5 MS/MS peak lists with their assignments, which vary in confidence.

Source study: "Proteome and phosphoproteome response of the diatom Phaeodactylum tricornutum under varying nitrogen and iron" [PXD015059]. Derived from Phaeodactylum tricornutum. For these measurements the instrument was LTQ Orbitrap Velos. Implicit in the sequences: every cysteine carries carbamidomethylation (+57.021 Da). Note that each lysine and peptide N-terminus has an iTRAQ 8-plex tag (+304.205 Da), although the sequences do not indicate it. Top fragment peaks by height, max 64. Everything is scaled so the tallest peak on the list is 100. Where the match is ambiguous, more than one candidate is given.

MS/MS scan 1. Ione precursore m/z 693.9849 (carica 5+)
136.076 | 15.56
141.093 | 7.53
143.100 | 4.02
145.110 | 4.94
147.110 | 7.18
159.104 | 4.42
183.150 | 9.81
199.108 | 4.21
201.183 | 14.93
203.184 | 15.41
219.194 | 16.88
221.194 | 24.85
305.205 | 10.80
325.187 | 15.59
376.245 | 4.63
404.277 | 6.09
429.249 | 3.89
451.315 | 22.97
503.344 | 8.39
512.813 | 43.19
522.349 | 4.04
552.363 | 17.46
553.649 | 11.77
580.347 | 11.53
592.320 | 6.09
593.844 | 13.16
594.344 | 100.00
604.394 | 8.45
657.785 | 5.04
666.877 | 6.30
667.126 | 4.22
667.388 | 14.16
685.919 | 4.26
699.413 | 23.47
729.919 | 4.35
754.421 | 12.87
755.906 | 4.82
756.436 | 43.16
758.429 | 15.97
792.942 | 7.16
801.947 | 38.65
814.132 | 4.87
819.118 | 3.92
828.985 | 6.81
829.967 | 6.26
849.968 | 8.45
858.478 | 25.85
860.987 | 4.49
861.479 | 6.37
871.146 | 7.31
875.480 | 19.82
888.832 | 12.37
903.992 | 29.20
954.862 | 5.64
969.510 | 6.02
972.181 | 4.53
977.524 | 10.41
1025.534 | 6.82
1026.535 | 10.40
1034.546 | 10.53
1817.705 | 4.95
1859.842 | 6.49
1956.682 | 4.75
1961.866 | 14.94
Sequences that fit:
1. ATDKYPLNFGFSGKGNTSDTK picked at isotope +1 (near certain, 99%)
Mods: only the fixed ones
Calculated monoisotopic mass: 3463.9022 Da
Labelled peaks:
136.076 | 15.56 <Imm-Y>
141.093 | 7.53 <?>
143.100 | 4.02 <?>
145.110 | 4.94 <?>
147.110 | 7.18 <?>
159.104 | 4.42 <?>
183.150 | 9.81 <?>
199.108 | 4.21 <?>
201.183 | 14.93 <?>
203.184 | 15.41 <?>
219.194 | 16.88 <?>
221.194 | 24.85 <?>
305.205 | 10.80 <?>
325.187 | 15.59 <internal PLN>
376.245 | 4.63 <b1+>
404.277 | 6.09 <?>
429.249 | 3.89 <?>
451.315 | 22.97 <y1+>
503.344 | 8.39 <?>
512.813 | 43.19 <b4++>
522.349 | 4.04 <?>
552.363 | 17.46 <y2+>
553.649 | 11.77 <?>
580.347 | 11.53 <?>
592.320 | 6.09 <b3+>
593.844 | 13.16 <?>
594.344 | 100.00 <b5++>
604.394 | 8.45 <?>
657.785 | 5.04 <?>
666.877 | 6.30 <?>
667.126 | 4.22 <?>
667.388 | 14.16 <y3+>
685.919 | 4.26 <?>
699.413 | 23.47 <b7++>
729.919 | 4.35 <y8++>
754.421 | 12.87 <y4+>
755.906 | 4.82 <?>
756.436 | 43.16 <b8++>
758.429 | 15.97 <y9++>
792.942 | 7.16 <y10-H2O++>
801.947 | 38.65 <y10++>
814.132 | 4.87 <?>
819.118 | 3.92 <?>
828.985 | 6.81 <?>
829.967 | 6.26 <b9++>
849.968 | 8.45 <b10-NH3++>
858.478 | 25.85 <b10++>
860.987 | 4.49 <?>
861.479 | 6.37 <?>
871.146 | 7.31 <?>
875.480 | 19.82 <y11++>
888.832 | 12.37 <?>
903.992 | 29.20 <y12++>
954.862 | 5.64 <?>
969.510 | 6.02 <y6+>
972.181 | 4.53 <?>
977.524 | 10.41 <y13++>
1025.534 | 6.82 <y14-H2O++>
1026.535 | 10.40 <y7+>
1034.546 | 10.53 <y14++>
1817.705 | 4.95 <?>
1859.842 | 6.49 <?>
1956.682 | 4.75 <?>
1961.866 | 14.94 <?>

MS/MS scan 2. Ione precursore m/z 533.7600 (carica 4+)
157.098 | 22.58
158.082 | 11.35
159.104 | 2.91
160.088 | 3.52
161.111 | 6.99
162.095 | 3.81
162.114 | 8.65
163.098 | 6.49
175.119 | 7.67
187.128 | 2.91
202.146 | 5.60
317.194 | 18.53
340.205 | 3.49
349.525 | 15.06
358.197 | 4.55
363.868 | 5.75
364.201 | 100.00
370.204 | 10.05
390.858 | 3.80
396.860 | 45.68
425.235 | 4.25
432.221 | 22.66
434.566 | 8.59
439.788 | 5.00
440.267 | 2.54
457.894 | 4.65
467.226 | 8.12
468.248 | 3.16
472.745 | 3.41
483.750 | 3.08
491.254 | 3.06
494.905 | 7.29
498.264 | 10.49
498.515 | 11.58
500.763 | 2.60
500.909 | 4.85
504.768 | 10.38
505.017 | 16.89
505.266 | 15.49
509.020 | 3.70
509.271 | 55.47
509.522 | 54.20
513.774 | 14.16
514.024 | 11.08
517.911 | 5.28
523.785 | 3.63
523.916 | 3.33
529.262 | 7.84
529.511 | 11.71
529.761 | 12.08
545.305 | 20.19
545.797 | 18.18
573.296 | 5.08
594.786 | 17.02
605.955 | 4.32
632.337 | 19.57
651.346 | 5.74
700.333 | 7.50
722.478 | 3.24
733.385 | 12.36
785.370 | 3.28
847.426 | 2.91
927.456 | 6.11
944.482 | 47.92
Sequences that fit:
1. S(ph)RTSRTDPNTSLDAAR (toss-up, 40%)
2. SRTS(ph)RTDPNTSLDAAR (long shot, 30%)
3. SRTSRT(ph)DPNTSLDAAR (long shot, 15%)
4. SRT(ph)SRTDPNTSLDAAR (long shot, 15%)
Labelled peaks (top candidate):
157.098 | 22.58 <?>
158.082 | 11.35 <?>
159.104 | 2.91 <?>
160.088 | 3.52 <?>
161.111 | 6.99 <?>
162.095 | 3.81 <?>
162.114 | 8.65 <?>
163.098 | 6.49 <?>
175.119 | 7.67 <y1+>
187.128 | 2.91 <?>
202.146 | 5.60 <?>
317.194 | 18.53 <y3+>
340.205 | 3.49 <?>
349.525 | 15.06 <?>
358.197 | 4.55 <?>
363.868 | 5.75 <?>
364.201 | 100.00 <?>
370.204 | 10.05 <?>
390.858 | 3.80 <?>
396.860 | 45.68 <b7+++>
425.235 | 4.25 <?>
432.221 | 22.66 <y4+>
434.566 | 8.59 <?>
439.788 | 5.00 <?>
440.267 | 2.54 <?>
457.894 | 4.65 <?>
467.226 | 8.12 <b9+++>
468.248 | 3.16 <?>
472.745 | 3.41 <y9++>
483.750 | 3.08 <?>
491.254 | 3.06 <?>
494.905 | 7.29 <?>
498.264 | 10.49 <?>
498.515 | 11.58 <?>
500.763 | 2.60 <?>
500.909 | 4.85 <b10+++>
504.768 | 10.38 <?>
505.017 | 16.89 <?>
505.266 | 15.49 <?>
509.020 | 3.70 <?>
509.271 | 55.47 <precursor-H3PO4++++>
509.522 | 54.20 <precursor-H3PO4++++ M+1>
513.774 | 14.16 <?>
514.024 | 11.08 <?>
517.911 | 5.28 <?>
523.785 | 3.63 <?>
523.916 | 3.33 <?>
529.262 | 7.84 <precursor-H2O++++>
529.511 | 11.71 <precursor-NH3++++>
529.761 | 12.08 <precursor-NH3++++ M+1>
545.305 | 20.19 <y5+>
545.797 | 18.18 <b7-H3PO4++>
573.296 | 5.08 <?>
594.786 | 17.02 <b7++>
605.955 | 4.32 <b13+++>
632.337 | 19.57 <y6+>
651.346 | 5.74 <b9-H3PO4++>
700.333 | 7.50 <b9++>
722.478 | 3.24 <?>
733.385 | 12.36 <y7+>
785.370 | 3.28 <b11-H2O++>
847.426 | 2.91 <y8+>
927.456 | 6.11 <y9-NH3+>
944.482 | 47.92 <y9+>

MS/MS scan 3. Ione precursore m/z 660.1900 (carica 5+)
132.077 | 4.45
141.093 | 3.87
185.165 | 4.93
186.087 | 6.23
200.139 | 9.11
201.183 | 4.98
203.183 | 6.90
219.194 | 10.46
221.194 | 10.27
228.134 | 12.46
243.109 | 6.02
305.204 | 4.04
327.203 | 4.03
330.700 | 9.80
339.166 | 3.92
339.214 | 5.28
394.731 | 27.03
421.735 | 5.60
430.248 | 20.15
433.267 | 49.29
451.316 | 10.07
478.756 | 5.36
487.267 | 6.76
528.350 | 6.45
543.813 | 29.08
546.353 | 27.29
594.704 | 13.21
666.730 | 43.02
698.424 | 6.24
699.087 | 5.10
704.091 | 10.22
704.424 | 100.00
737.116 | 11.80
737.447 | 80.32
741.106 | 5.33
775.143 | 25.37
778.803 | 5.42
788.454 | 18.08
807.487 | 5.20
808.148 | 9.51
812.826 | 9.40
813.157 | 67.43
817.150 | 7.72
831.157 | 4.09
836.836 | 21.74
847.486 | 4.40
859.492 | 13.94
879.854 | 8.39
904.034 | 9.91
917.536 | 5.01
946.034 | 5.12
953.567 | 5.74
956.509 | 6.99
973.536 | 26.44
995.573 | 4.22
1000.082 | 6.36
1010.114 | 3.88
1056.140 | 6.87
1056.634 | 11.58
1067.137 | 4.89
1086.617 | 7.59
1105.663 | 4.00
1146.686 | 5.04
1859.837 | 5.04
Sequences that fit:
1. QLNQANLVISEIRN(deam)ETIATKK (toss-up, 60%)
2. QLNQANLVISEIRNETIATKK picked at isotope +1 (long shot, 25%)
Labelled peaks (top candidate):
132.077 | 4.45 <?>
141.093 | 3.87 <?>
185.165 | 4.93 <?>
186.087 | 6.23 <?>
200.139 | 9.11 <?>
201.183 | 4.98 <?>
203.183 | 6.90 <?>
219.194 | 10.46 <?>
221.194 | 10.27 <?>
228.134 | 12.46 <?>
243.109 | 6.02 <?>
305.204 | 4.04 <?>
327.203 | 4.03 <internal NLV>
330.700 | 9.80 <?>
339.166 | 3.92 <?>
339.214 | 5.28 <?>
394.731 | 27.03 <?>
421.735 | 5.60 <?>
430.248 | 20.15 <?>
433.267 | 49.29 <b1+>
451.316 | 10.07 <y1+>
478.756 | 5.36 <?>
487.267 | 6.76 <?>
528.350 | 6.45 <y4++>
543.813 | 29.08 <?>
546.353 | 27.29 <b2+>
594.704 | 13.21 <?>
666.730 | 43.02 <?>
698.424 | 6.24 <?>
699.087 | 5.10 <?>
704.091 | 10.22 <?>
704.424 | 100.00 <?>
737.116 | 11.80 <?>
737.447 | 80.32 <?>
741.106 | 5.33 <?>
775.143 | 25.37 <?>
778.803 | 5.42 <?>
788.454 | 18.08 <b4+>
807.487 | 5.20 <?>
808.148 | 9.51 <?>
812.826 | 9.40 <?>
813.157 | 67.43 <?>
817.150 | 7.72 <?>
831.157 | 4.09 <?>
836.836 | 21.74 <?>
847.486 | 4.40 <?>
859.492 | 13.94 <b5+>
879.854 | 8.39 <y18+++>
904.034 | 9.91 <?>
917.536 | 5.01 <?>
946.034 | 5.12 <?>
953.567 | 5.74 <?>
956.509 | 6.99 <b6-NH3+>
973.536 | 26.44 <b6+>
995.573 | 4.22 <?>
1000.082 | 6.36 <y12++>
1010.114 | 3.88 <?>
1056.140 | 6.87 <?>
1056.634 | 11.58 <y13++>
1067.137 | 4.89 <?>
1086.617 | 7.59 <b7+>
1105.663 | 4.00 <?>
1146.686 | 5.04 <?>
1859.837 | 5.04 <?>

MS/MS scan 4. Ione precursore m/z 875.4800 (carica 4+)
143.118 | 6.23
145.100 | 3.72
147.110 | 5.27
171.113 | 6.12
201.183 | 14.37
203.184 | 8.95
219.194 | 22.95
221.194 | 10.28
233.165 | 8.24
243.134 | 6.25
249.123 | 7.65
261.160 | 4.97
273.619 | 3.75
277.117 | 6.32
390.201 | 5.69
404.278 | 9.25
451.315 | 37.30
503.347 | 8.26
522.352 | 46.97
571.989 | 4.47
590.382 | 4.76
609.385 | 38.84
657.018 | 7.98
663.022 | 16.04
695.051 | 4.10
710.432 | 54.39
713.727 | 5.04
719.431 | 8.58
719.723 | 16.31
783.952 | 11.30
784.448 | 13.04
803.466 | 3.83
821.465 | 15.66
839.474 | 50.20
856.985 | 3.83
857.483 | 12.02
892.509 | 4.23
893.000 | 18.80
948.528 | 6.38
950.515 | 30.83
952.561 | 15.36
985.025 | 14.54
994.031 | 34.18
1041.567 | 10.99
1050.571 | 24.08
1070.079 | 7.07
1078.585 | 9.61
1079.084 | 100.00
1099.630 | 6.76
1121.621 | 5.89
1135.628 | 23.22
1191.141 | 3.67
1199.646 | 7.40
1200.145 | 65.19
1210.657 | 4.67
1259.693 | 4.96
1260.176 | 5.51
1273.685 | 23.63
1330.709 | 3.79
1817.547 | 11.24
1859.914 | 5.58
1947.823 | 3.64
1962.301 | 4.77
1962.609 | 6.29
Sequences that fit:
1. VVSTEQGKEFADSLGIEFLETSAK picked at isotope +1 (near certain, 99%)
Mods: only the fixed ones
Calculated monoisotopic mass: 3496.9069 Da
Labelled peaks:
143.118 | 6.23 <internal LG-CO>
145.100 | 3.72 <?>
147.110 | 5.27 <?>
171.113 | 6.12 <internal LG>
201.183 | 14.37 <?>
203.184 | 8.95 <?>
219.194 | 22.95 <?>
221.194 | 10.28 <?>
233.165 | 8.24 <internal FL-CO>
243.134 | 6.25 <internal IE>
249.123 | 7.65 <internal EF-CO>
261.160 | 4.97 <internal FL>
273.619 | 3.75 <?>
277.117 | 6.32 <internal EF>
390.201 | 5.69 <internal IEF>
404.278 | 9.25 <b1+>
451.315 | 37.30 <y1+>
503.347 | 8.26 <b2+>
522.352 | 46.97 <y2+>
571.989 | 4.47 <?>
590.382 | 4.76 <b3+>
609.385 | 38.84 <y3+>
657.018 | 7.98 <?>
663.022 | 16.04 <?>
695.051 | 4.10 <?>
710.432 | 54.39 <y4+>
713.727 | 5.04 <?>
719.431 | 8.58 <b8++>
719.723 | 16.31 <?>
783.952 | 11.30 <b9++>
784.448 | 13.04 <b9++ M+1>
803.466 | 3.83 <?>
821.465 | 15.66 <y5-H2O+>
839.474 | 50.20 <y5+>
856.985 | 3.83 <?>
857.483 | 12.02 <b10++>
892.509 | 4.23 <?>
893.000 | 18.80 <b11++>
948.528 | 6.38 <b6+>
950.515 | 30.83 <b12++>
952.561 | 15.36 <y6+>
985.025 | 14.54 <b13-H2O++>
994.031 | 34.18 <b13++>
1041.567 | 10.99 <b14-H2O++>
1050.571 | 24.08 <b14++>
1070.079 | 7.07 <b15-H2O++>
1078.585 | 9.61 <?>
1079.084 | 100.00 <b15++>
1099.630 | 6.76 <y7+>
1121.621 | 5.89 <?>
1135.628 | 23.22 <b16++>
1191.141 | 3.67 <b17-H2O++>
1199.646 | 7.40 <?>
1200.145 | 65.19 <b17++>
1210.657 | 4.67 <y8-H2O+>
1259.693 | 4.96 <?>
1260.176 | 5.51 <?>
1273.685 | 23.63 <b18++>
1330.709 | 3.79 <y19-H2O++>
1817.547 | 11.24 <?>
1859.914 | 5.58 <?>
1947.823 | 3.64 <?>
1962.301 | 4.77 <?>
1962.609 | 6.29 <?>

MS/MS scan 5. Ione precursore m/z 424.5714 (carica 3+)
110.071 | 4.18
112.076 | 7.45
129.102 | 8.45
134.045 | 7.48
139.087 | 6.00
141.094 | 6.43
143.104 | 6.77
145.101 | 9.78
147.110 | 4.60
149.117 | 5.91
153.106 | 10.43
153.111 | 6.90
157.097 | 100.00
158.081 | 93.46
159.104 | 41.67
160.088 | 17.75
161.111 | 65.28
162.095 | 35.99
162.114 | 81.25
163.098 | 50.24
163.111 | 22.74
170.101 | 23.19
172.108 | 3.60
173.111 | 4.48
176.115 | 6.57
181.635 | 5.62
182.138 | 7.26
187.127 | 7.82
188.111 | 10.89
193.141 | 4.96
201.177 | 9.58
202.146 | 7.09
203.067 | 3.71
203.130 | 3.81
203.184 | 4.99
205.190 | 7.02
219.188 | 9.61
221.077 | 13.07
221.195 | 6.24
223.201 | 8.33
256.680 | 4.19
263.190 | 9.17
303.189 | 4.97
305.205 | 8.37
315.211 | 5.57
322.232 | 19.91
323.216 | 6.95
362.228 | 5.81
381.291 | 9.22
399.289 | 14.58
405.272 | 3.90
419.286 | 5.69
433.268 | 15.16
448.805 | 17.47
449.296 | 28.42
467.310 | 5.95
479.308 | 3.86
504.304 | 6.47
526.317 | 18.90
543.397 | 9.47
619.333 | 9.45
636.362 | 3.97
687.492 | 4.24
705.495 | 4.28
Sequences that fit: unassigned